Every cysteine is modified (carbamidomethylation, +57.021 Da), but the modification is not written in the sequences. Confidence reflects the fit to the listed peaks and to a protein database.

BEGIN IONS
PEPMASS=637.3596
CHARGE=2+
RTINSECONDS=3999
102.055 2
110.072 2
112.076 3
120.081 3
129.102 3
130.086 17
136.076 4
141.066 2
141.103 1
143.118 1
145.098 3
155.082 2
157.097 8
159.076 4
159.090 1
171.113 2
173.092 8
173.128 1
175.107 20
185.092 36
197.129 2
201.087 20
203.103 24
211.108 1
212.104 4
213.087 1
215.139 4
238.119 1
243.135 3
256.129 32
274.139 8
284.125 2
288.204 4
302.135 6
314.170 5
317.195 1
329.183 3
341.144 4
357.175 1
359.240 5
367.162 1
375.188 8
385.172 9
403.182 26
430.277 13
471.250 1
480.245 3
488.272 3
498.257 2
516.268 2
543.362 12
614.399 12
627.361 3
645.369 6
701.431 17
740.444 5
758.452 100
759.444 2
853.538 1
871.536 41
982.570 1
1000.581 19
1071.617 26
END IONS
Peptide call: TTAEIGSAIAARL
Estimated confidence: secure
Competing matches: none in contention
Mods: none | Calculated mass: 1272.7038 Da | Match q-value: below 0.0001 | Neutral mass: 1272.705 Da | Order not shown by the fragments: R12-L13
Ion assignments:
y8	758.45
y9	871.54
b2-H2O	185.09
b3-H2O	256.13
b4	403.18
y11	1071.62
b2	203.10
internal AE	201.09
a2	175.11
y10	1000.58
y7	701.43
y4	430.28
y5	543.36
y6	614.40
b4-H2O	385.17
internal TA	173.09
b3	274.14
a4	375.19
internal TAE	302.14
internal AEI	314.17
y3	359.24
y8-H2O	740.44
y2	288.20
internal SA	159.08
internal EI-CO	215.14
a5	488.27
internal TA-CO	145.10
internal IGSA	329.18
internal EI	243.14
imm(E)	102.06
b5-H2O	498.26
internal IG	171.11
internal SA-H2O	141.07
internal TAE-H2O	284.13
internal TA-H2O	155.08
b5	516.27
y10-H2O	982.57
internal IG-CO	143.12

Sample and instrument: Organism: Microbacterium sp. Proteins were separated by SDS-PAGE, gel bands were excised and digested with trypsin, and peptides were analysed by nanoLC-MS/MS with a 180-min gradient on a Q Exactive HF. Recorded for this sample: strain: HG3. Peptides were generated by digestion with trypsin. The instrument was Q Exactive HF.